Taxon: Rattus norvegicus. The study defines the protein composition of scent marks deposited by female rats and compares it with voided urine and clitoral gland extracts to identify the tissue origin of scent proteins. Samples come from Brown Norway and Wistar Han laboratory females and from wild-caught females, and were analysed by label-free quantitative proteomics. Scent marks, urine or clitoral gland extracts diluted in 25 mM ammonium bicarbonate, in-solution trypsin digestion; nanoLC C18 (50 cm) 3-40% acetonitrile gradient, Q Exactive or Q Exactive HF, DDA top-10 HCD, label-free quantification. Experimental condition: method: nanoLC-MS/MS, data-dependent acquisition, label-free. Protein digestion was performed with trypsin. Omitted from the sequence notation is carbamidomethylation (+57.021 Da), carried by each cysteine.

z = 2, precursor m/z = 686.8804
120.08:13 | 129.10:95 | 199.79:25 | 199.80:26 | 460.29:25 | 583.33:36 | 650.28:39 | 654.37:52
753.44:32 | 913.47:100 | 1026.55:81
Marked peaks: 583.33 (y5), 654.37 (y6 +A), 753.44 (y7 +V), 913.47 (y8 +C), 1026.55 (y9 +L), 460.29 (b4), 120.08 (F immonium)
Interpretation: FAKLCVAHGITR
Confidence in the match: probable
PTMs: only the fixed ones; Error: +1.3 ppm; Bond coverage: 5 of 11; Precursor neutral mass: 1371.746 Da; Residues the ladder does not order: F1-K3, H8-R12